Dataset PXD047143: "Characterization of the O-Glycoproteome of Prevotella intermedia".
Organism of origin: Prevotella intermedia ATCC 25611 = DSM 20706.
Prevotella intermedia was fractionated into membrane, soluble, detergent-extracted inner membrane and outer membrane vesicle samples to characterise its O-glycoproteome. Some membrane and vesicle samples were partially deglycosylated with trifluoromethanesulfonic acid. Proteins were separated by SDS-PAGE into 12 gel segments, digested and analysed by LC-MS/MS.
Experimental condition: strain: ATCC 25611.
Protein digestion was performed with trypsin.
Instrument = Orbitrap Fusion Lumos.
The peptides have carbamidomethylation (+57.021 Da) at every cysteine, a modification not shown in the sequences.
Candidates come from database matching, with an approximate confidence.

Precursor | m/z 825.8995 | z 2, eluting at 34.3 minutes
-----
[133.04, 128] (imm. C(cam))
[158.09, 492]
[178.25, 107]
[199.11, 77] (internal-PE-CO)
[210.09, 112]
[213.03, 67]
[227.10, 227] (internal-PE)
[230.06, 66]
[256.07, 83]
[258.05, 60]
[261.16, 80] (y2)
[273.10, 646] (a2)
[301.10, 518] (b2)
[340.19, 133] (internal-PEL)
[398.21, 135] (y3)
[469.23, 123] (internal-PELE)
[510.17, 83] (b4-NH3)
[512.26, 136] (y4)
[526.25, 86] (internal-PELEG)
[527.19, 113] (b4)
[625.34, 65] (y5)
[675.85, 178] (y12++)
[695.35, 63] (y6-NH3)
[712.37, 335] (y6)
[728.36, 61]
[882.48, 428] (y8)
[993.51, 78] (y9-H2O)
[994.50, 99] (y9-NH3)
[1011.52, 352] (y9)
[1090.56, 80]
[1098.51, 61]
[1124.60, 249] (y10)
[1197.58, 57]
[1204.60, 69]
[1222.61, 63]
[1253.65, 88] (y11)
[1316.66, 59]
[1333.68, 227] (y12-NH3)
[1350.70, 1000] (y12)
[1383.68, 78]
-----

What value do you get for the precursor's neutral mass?
1649.784 Da [(m/z − 1.00728) × 2].

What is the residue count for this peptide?
14 residues in total.

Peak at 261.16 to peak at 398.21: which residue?
Spacing 137.05 -> histidine (H), residue mass 137.06.

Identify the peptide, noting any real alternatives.
- (+26)-NCPELEGISLNHNK	0.85
- something unlisted	0.15

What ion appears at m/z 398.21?
What appears at m/z 398.21 is y3, namely the last 3 residues (HNK), charge 1+.

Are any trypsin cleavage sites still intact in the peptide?
The peptide contains none.